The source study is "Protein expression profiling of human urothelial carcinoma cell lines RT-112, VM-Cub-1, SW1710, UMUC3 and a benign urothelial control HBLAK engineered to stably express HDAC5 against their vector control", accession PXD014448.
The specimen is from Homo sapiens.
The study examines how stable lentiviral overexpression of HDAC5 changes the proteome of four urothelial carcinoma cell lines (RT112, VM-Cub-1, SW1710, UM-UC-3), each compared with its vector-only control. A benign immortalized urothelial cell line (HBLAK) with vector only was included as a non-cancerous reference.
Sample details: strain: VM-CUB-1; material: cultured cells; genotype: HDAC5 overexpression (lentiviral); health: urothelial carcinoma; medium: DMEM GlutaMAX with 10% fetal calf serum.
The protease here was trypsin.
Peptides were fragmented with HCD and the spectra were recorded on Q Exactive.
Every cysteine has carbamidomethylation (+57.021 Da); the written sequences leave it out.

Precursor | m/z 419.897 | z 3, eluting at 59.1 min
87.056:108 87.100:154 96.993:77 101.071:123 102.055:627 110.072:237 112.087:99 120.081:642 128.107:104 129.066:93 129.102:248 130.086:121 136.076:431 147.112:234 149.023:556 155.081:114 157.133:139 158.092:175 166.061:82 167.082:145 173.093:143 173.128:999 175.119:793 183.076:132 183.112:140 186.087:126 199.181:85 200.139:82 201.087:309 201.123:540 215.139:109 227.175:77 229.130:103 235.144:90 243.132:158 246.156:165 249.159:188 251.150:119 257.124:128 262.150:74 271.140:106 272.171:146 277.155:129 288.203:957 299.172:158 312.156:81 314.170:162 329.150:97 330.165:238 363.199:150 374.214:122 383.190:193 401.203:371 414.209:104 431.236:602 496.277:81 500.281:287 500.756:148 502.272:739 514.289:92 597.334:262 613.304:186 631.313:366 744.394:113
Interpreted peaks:
* 175.12 = y1+
* 246.16 = y2+
* 374.21 = y3+
* 431.24 = y4+
* 502.27 = y5+
* 631.31 = y6+
* 744.39 = y7+
* 201.12 = b2+
* 330.17 = b3+
* 401.20 = b4+
* 514.29 = b5+
* 158.09 = y1-NH3+
* 229.13 = y2-NH3+
* 414.21 = y4-NH3+
* 613.30 = y6-H2O+
* 183.11 = b2-H2O+
* 312.16 = b3-H2O+
* 383.19 = b4-H2O+
* 496.28 = b5-H2O+
* 173.13 = a2+
* 129.07 = AG internal
* 173.09 = EA-CO internal
* 183.08 = EA-H2O internal
* 186.09 = GQ internal
* 199.18 = LL-CO internal
* 201.09 = EA internal
* 215.14 = IE-CO internal
* 227.18 = LL internal
* 243.13 = IE internal
* 257.12 = AGQ internal
* 314.17 = IEA internal
* 101.07 = Imm-Q
* 102.06 = Imm-E
* 112.09 = Imm-R-NH3
Candidate: SIEALLEAGQAR, secure, 99%
PTMs: none
Share of listed intensity explained: 57%
Cleavages seen: 10 of 11
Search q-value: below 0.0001
From protein: Ribosome-binding protein 1 (RRBP1, Q9P2E9)
Location: 959-970
Organism: Homo sapiens